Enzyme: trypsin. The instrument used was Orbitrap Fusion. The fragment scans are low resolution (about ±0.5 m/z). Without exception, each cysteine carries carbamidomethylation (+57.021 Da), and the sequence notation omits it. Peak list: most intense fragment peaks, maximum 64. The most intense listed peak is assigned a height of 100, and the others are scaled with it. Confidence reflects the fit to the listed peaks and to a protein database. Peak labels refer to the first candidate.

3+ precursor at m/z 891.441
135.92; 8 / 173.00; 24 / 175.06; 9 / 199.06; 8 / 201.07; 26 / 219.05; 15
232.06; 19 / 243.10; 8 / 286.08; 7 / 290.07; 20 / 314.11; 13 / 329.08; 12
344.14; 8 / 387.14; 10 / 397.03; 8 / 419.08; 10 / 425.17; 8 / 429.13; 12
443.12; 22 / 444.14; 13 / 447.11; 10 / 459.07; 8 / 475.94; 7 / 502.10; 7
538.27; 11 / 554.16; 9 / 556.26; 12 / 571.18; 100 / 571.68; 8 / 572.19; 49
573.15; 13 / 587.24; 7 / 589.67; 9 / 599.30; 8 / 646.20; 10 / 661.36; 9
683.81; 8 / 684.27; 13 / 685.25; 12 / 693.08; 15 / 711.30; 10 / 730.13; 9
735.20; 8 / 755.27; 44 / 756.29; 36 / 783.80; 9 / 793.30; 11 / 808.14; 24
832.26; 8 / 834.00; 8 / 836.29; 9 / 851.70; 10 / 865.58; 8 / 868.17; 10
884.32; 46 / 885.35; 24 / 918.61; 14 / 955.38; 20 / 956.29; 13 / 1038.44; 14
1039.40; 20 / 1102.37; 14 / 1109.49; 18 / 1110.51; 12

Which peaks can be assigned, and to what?
mz,ion
175.06,y1
232.06,y2
571.18,y5
684.27,y6
755.27,y7
884.32,y8
955.38,y9
1102.37,y10
587.24,y11++
201.07,b2
314.11,b3
443.12,b4
556.26,b5
329.08,y3-NH3
554.16,y5-NH3
425.17,b4-H2O
538.27,b5-H2O
173.00,a2
135.92,immonium Y
885.35,y8 isotope
956.29,y9 isotope

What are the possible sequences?
SILEIGM(ox)FTGYSALAM(ox)AEALPQNGR (0.99)

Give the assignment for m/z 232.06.
That peak, m/z 232.06, is y2: the last 2 residues (GR), charge 1+.